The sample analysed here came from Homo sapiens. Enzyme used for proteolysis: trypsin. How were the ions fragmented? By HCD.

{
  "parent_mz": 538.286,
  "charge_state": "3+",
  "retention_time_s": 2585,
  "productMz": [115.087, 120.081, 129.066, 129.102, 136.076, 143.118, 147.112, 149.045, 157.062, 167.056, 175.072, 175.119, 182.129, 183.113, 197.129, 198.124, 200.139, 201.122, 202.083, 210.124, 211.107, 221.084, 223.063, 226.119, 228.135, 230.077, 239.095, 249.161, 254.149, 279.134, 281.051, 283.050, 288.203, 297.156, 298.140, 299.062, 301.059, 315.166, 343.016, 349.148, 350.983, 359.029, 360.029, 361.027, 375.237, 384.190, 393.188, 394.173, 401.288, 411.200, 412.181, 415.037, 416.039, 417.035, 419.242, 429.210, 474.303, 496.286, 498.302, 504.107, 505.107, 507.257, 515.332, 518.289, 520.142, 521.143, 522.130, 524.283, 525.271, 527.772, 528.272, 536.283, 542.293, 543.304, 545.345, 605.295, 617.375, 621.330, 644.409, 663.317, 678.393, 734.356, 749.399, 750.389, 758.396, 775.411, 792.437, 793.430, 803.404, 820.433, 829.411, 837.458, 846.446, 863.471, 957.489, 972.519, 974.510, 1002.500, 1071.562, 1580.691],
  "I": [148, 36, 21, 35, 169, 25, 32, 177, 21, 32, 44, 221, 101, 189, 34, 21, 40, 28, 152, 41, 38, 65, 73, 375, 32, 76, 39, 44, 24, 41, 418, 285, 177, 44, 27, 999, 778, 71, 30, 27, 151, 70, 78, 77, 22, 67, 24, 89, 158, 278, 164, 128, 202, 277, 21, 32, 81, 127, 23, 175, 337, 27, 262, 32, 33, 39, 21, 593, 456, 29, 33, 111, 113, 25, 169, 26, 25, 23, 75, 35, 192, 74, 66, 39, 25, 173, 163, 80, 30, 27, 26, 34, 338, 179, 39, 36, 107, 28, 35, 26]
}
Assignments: 175.119 y1 +R; 288.203 y2 +L; 401.288 y3 +L; 515.332 y4 +N; 678.393 y5 +Y; 792.437 y6 +N; 863.471 y7 +A; 211.107 b2 +(-17.03)-QV; 298.140 b3 +S; 412.181 b4 +N; 525.271 b5 +L; 750.389 b7 +PQ; 498.302 y4-17; 775.411 y6-17; 846.446 y7-17; 974.510 y8-17; 1071.562 y9-17; 536.283 y9-17(2+); 394.173 b4-18; 507.257 b5-18; 605.295 b6-17; 803.404 b8-18; 183.113 a2; 384.190 a4; 297.156 PQA internal; 315.166 SNL internal; 349.148 ANY internal; 411.200 PQAN internal; 136.076 imm. Y
Best match: (-17.03)-QVSNLPQANYNLLR 0.99
Mods: cyclisation to pyroglutamate on the N-terminus
Elemental formula: C71H113N21O22
Theoretical neutral mass: 1611.8369 Da
Matched intensity: 33%
Bond coverage: 11 of 13
Observed mass: 1611.836 Da